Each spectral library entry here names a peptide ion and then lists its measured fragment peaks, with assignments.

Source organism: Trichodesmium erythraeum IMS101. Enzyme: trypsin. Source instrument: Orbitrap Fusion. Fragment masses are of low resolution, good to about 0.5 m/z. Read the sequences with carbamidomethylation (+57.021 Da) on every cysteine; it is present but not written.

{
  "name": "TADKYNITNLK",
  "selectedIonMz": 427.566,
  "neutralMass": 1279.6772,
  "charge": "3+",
  "moz": [129.12, 145.10, 475.26, 865.41, 226.08, 702.31, 260.16, 130.19, 147.10, 216.10, 588.28, 476.18, 374.12, 718.26, 244.09, 329.12, 866.42, 357.14, 128.72, 589.29, 173.04, 136.02, 703.31, 278.07, 561.18, 389.14, 443.16, 595.20, 200.11, 685.27, 187.10, 458.19, 228.13, 391.13, 407.21, 311.14, 575.16, 478.14, 209.06, 361.21, 390.06, 198.06, 460.20, 450.21, 480.22, 127.51, 227.09, 233.06, 312.17, 848.40, 408.17, 274.16, 556.23, 693.27, 261.10, 146.05, 606.26, 442.26, 375.16, 141.09, 459.21, 477.19, 345.15, 504.10],
  "ab": [100, 85, 78, 51, 45, 44, 37, 33, 32, 32, 31, 30, 26, 26, 26, 26, 25, 24, 23, 23, 21, 21, 20, 18, 18, 17, 16, 16, 15, 15, 15, 15, 14, 14, 13, 13, 13, 13, 13, 13, 13, 12, 12, 12, 12, 12, 11, 11, 11, 11, 11, 10, 10, 10, 9, 9, 9, 9, 8, 8, 8, 8, 8, 8],
  "label": ["y1-H2O", "a2", "y4", "y7", "", "y6", "y2", "", "y1", "", "y5", "y4 isotope", "y3", "", "", "", "y7 isotope", "y3-NH3", "", "", "b2", "imm(Y)", "y6 isotope", "", "b5-H2O", "", "", "", "", "", "", "y4-NH3", "", "", "", "", "", "", "", "", "", "", "", "", "", "", "", "", "", "", "", "", "", "b6", "", "", "", "", "y3 isotope", "", "", "", "", ""]
}
How sure: 99%

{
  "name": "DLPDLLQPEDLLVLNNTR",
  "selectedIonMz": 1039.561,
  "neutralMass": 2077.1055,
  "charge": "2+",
  "moz": [1283.50, 1284.58, 326.04, 617.23, 1266.59, 441.10, 667.24, 554.22, 942.43, 439.21, 213.05, 411.18, 833.35, 1411.64, 327.07, 582.14, 1394.53, 567.28, 907.19, 211.05, 1285.66, 1088.32, 812.59, 467.08, 395.10, 717.28, 846.28, 519.15, 457.09, 1108.22, 355.15, 456.12, 827.79, 549.14, 1524.53, 1284.15, 618.25, 536.13, 779.26, 1057.52, 409.15, 682.18, 830.26, 1267.48, 1412.66, 198.99, 668.17, 769.34, 1168.44, 581.11, 943.53, 455.13, 1525.09, 699.25, 639.28, 541.18, 354.04, 442.11, 829.36, 1395.62, 470.53, 600.16, 1205.43, 701.25],
  "ab": [100, 52, 37, 27, 26, 24, 22, 21, 19, 19, 18, 18, 17, 17, 16, 16, 16, 15, 15, 13, 12, 12, 11, 11, 11, 11, 11, 10, 10, 10, 10, 10, 10, 10, 9, 9, 9, 9, 9, 9, 9, 9, 8, 8, 8, 8, 8, 8, 8, 8, 8, 8, 8, 8, 8, 8, 7, 7, 7, 7, 7, 7, 7, 7],
  "label": ["y11", "", "b3", "y5", "y11-NH3", "b4", "b6", "b5", "y8", "", "", "", "", "y12", "", "", "y12-NH3", "", "", "b2-H2O", "", "", "", "", "", "", "", "", "", "", "", "", "", "", "", "", "y5 isotope", "b5-H2O", "", "y9", "", "", "", "y11-NH3 isotope", "y12 isotope", "", "b6 isotope", "", "y10-H2O", "", "y8 isotope", "", "", "y6-NH3", "a6", "", "", "b4 isotope", "y7", "y12-NH3 isotope", "", "y5-NH3", "", ""]
}
How sure: 98%

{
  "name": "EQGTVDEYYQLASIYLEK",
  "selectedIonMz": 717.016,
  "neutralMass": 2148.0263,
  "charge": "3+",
  "moz": [136.01, 823.34, 552.21, 173.07, 824.36, 752.31, 936.44, 331.13, 389.19, 759.31, 1008.35, 553.22, 497.16, 258.07, 923.33, 201.10, 937.39, 602.24, 503.17, 894.30, 147.08, 765.32, 292.11, 753.37, 276.02, 665.31, 922.29, 383.09, 741.16, 240.07, 545.28, 766.32, 1047.44, 568.17, 398.12, 249.09, 129.07, 479.15, 407.14, 277.06, 380.14, 284.15, 214.10, 612.21, 658.31, 825.36, 828.38, 408.08, 390.16, 285.08, 469.14, 1064.40, 603.23, 498.17, 1107.41, 777.28, 451.18, 257.08, 548.16, 904.28, 344.06, 373.11, 1048.40, 352.08],
  "ab": [100, 44, 28, 26, 25, 23, 21, 20, 19, 18, 18, 17, 17, 17, 17, 17, 16, 16, 16, 14, 14, 14, 13, 13, 12, 12, 12, 12, 11, 10, 10, 10, 10, 10, 10, 10, 10, 10, 10, 9, 9, 9, 9, 8, 8, 8, 8, 8, 8, 8, 8, 8, 8, 8, 8, 8, 7, 7, 7, 7, 7, 7, 7, 7],
  "label": ["imm(Y)", "y7", "y4", "", "y7 isotope", "y6", "y8", "", "y3", "b7", "", "", "b5-H2O", "b2 or y2-H2O", "", "", "", "a6", "", "a8", "y1", "", "", "y6 isotope", "y2", "y5", "b8", "", "", "b2-H2O", "", "", "", "", "b4-H2O", "", "", "", "", "", "", "", "", "b6-H2O", "", "", "", "", "", "", "", "y9", "", "", "", "", "", "", "", "b8-H2O", "", "", "", ""]
}
How sure: 99%

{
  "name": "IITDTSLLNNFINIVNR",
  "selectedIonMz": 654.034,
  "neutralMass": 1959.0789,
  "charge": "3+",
  "moz": [615.29, 728.34, 199.11, 388.16, 729.32, 616.26, 875.46, 1103.49, 501.23, 989.43, 613.24, 227.13, 228.09, 500.18, 726.27, 876.42, 175.08, 1104.53, 631.22, 598.23, 289.15, 200.17, 1086.45, 1216.56, 744.31, 272.08, 626.28, 229.07, 371.13, 990.41, 399.10, 595.28, 217.01, 1217.53, 387.07, 1199.55, 1085.47, 518.22, 972.44, 318.08, 1087.41, 739.32, 284.10, 614.21, 727.33, 745.30, 369.05, 1068.43, 341.12, 342.08, 482.17, 427.11, 859.32, 325.09, 389.17, 858.29, 483.14, 839.34, 823.29, 711.37, 627.22, 489.15, 540.18, 456.17],
  "ab": [100, 78, 40, 27, 27, 26, 22, 21, 18, 17, 17, 15, 14, 13, 13, 12, 12, 12, 11, 11, 10, 10, 10, 10, 9, 9, 9, 8, 8, 7, 7, 7, 7, 7, 7, 6, 6, 6, 6, 6, 5, 5, 5, 5, 5, 5, 5, 5, 5, 5, 5, 4, 4, 4, 4, 4, 4, 4, 4, 4, 4, 4, 4, 4],
  "label": ["y5", "y6", "a2", "y3", "y6 isotope", "y5 isotope", "y7", "y9", "y4", "y8", "b6-H2O", "b2", "", "", "b7-H2O", "y7 isotope", "y1", "y9 isotope", "b6", "y5-NH3", "y2", "", "y9-NH3", "y10", "b7", "y2-NH3", "", "", "y3-NH3", "y8 isotope", "", "", "", "y10 isotope", "", "y10-NH3", "b10", "", "y8-NH3", "", "y9-NH3 isotope", "", "", "b6-H2O isotope", "b7-H2O isotope", "b7 isotope", "", "b10-NH3", "", "", "", "", "", "", "y3 isotope", "", "", "", "", "y6-NH3", "", "", "", ""]
}
How sure: 99%

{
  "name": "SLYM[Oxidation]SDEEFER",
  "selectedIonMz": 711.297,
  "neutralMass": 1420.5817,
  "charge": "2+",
  "moz": [911.27, 173.08, 230.02, 994.31, 136.03, 1157.34, 912.31, 638.84, 201.06, 571.82, 529.65, 547.03, 709.27, 674.78, 580.28, 781.67, 637.20, 561.32, 524.21, 277.09, 557.72, 129.17, 588.05, 1057.10, 581.35, 804.07, 759.51, 719.87, 451.23, 637.79, 276.07, 466.18, 565.72, 563.19, 527.48, 482.69, 807.23, 364.17, 425.64, 595.98, 459.68, 553.21, 558.55, 893.26, 471.78, 461.28, 530.14, 823.95, 516.10, 587.20, 499.72, 570.17, 604.14, 504.12, 641.17, 314.02, 605.62, 1158.34, 1222.57, 543.30, 143.00, 386.12, 415.05, 705.83],
  "ab": [100, 68, 46, 42, 40, 31, 31, 28, 25, 22, 21, 20, 20, 19, 19, 18, 18, 17, 17, 17, 16, 16, 15, 15, 15, 15, 14, 14, 14, 14, 13, 13, 13, 13, 13, 13, 13, 13, 13, 13, 12, 12, 12, 12, 12, 12, 12, 12, 12, 12, 12, 12, 12, 11, 11, 11, 11, 11, 11, 11, 11, 11, 11, 11],
  "label": ["y7", "a2", "", "", "imm(Y)", "", "y7 isotope", "", "b2", "", "y8++", "", "y5", "", "y4", "", "", "", "", "", "", "", "", "", "", "", "", "", "y3", "", "", "", "", "y4-NH3", "", "", "y6-NH3", "b3", "", "", "", "", "", "", "", "", "", "", "", "", "", "", "", "", "", "", "", "", "", "", "", "", "", ""]
}
How sure: 99%